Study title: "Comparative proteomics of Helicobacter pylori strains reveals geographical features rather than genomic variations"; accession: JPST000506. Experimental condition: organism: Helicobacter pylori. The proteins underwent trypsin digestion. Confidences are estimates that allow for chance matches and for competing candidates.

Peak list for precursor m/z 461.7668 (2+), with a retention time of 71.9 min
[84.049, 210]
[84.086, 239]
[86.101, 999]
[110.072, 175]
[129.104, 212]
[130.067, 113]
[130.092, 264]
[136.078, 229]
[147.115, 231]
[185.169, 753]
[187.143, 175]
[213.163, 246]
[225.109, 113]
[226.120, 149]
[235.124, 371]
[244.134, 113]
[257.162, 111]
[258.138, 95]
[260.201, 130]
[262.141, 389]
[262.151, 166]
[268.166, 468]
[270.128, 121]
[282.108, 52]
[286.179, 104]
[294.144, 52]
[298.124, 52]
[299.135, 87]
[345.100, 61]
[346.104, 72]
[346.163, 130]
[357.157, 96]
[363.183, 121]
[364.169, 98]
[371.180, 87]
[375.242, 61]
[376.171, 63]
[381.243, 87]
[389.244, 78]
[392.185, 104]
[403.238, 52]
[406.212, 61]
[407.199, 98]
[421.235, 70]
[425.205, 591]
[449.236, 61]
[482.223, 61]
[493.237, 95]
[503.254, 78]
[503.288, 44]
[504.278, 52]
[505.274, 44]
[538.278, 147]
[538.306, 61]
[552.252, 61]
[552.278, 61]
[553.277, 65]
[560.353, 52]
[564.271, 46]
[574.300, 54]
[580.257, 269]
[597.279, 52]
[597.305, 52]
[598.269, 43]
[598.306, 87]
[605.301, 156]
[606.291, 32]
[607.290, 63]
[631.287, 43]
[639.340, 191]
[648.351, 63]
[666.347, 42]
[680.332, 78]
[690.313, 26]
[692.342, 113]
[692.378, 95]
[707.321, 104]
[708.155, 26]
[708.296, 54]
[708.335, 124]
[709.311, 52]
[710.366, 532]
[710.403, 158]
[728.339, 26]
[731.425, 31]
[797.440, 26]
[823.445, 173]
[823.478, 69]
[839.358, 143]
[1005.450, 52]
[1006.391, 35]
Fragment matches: y1-H2O at 129.104 | Y immonium at 136.078 | y1 at 147.115 | b2 at 213.163 | y2-H2O at 244.134 | y2 at 262.141 | int LAT-H2O at 268.166 | int LAT at 286.179 | int LYD at 392.185 | y3-H2O at 407.199 | y3 at 425.205 | y4 at 538.278 | y5 at 639.340 | y6 at 710.366 | y7 at 823.445
First choice: VLATLYDK
Probability correct: 0.99
Also possible: none found
Calculated monoisotopic mass: 921.5171 Da | Error: +2.1 ppm | Share of listed intensity explained: 31% | Bonds covered: 7 of 7 | Measured neutral mass: 921.519 Da | Order not fixed by the main ion series: none